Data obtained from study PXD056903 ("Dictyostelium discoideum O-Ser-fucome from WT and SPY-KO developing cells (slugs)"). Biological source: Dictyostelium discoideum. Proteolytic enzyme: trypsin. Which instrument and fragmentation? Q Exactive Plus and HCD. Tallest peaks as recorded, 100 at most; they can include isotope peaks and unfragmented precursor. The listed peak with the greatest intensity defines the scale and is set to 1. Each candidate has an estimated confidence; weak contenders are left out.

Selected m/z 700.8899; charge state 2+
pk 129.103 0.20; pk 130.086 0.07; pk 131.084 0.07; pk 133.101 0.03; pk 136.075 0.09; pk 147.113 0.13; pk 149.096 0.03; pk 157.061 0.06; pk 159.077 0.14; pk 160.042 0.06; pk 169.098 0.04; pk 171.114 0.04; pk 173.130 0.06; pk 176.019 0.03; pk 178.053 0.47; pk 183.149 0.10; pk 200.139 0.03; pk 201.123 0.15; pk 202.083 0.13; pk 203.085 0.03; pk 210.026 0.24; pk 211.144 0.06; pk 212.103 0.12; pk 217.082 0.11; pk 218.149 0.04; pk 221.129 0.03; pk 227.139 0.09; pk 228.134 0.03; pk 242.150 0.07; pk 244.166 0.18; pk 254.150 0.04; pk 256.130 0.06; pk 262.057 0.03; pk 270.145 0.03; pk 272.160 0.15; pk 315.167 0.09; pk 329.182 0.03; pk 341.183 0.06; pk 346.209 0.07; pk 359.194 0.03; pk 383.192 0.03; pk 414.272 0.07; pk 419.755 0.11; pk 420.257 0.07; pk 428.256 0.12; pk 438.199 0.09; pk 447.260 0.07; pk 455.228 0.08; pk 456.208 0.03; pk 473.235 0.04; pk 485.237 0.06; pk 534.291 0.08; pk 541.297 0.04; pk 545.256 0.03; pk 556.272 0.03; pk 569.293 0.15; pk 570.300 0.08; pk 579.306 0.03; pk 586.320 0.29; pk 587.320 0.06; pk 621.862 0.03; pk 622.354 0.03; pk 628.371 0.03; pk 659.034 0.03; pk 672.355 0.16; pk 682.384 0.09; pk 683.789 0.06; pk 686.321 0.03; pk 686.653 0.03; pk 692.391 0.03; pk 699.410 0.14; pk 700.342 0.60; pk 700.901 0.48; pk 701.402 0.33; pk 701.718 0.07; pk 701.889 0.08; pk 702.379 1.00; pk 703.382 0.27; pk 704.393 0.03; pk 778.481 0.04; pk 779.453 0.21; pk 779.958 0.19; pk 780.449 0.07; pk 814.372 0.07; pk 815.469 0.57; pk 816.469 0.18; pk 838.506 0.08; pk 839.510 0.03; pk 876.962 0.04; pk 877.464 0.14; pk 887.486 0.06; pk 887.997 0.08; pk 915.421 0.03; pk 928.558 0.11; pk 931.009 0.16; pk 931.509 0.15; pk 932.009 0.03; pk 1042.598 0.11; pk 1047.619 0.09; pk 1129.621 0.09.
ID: SALSNIIPASTGAAK, probability 0.99
PTMs: none | Elemental formula: C60H105N17O21 | Precursor mass error: -1.3 ppm | Share of listed intensity explained: 33% | Backbone bonds with an ion: 10 of 14
Peak annotations:
ion	m/z
y_1-H2O	129.103
y_1-NH3	130.086
a_2	131.084
y_1	147.113
b_2	159.077
y_2-H2O	200.139
y_2-NH3	201.123
y_2	218.149
a_3	244.166
b_3-H2O	254.150
internal-PAS	256.130
b_3	272.160
internal-LSN	315.167
y_4-NH3	329.182
b_4-H2O	341.183
y_4	346.209
b_4	359.194
y_5	447.260
b_5-H2O	455.228
b_5-NH3	456.208
b_5	473.235
internal-PASTGA	485.237
y_6	534.291
b_6-NH3	569.293
b_6-NH3 isotope	570.300
b_6	586.320
b_6 isotope	587.320
y_13++	621.862
b_7-NH3	682.384
precursor-NH3++	692.391
y_9	815.469
y_9 isotope	816.469
y_10	928.558
y_11	1042.598
y_12	1129.621